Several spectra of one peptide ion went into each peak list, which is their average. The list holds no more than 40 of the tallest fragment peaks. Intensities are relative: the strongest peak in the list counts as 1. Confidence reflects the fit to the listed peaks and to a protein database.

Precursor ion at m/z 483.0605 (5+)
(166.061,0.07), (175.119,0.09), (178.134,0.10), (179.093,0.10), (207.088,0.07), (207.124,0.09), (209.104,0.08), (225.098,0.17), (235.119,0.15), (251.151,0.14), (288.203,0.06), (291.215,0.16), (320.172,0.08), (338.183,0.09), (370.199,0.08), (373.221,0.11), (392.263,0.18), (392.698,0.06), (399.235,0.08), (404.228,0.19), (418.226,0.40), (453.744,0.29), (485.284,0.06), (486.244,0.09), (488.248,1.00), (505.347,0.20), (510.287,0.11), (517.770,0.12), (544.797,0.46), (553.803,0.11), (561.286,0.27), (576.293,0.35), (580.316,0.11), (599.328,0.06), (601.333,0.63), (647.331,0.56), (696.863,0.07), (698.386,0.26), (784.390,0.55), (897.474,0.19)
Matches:
1) (itraq4)-LDDLPHALSALSHLHAC(cam)QLR 99%
Matched intensity: 84%
Fragment ions:
| m/z | ion |
|---|---|
| 175.119 | y1 |
| 207.088 | int(SH-H2O) |
| 207.124 | int(PH-CO) |
| 209.104 | int(HA) |
| 225.098 | int(SH) |
| 235.119 | int(PH) |
| 251.151 | int(HL) |
| 288.203 | y2 |
| 320.172 | int(LSH-H2O) |
| 338.183 | int(LSH) |
| 373.221 | b2 |
| 392.698 | y6++ |
| 399.235 | y3-NH3 |
| 418.226 | b6++ |
| 453.744 | b7++ |
| 488.248 | b3 |
| 510.287 | b8++ |
| 517.770 | y8++ |
| 544.797 | b9-H2O++ |
| 553.803 | b9++ |
| 561.286 | y9++ |
| 576.293 | y4 |
| 580.316 | b10-H2O++ |
| 601.333 | b4 |
| 647.331 | y5 |
| 696.863 | y12++ |
| 698.386 | b5 |
| 784.390 | y6 |
| 897.474 | y7 |

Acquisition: Organism(s): Plasmodium falciparum. Method used for fragmentation: HCD.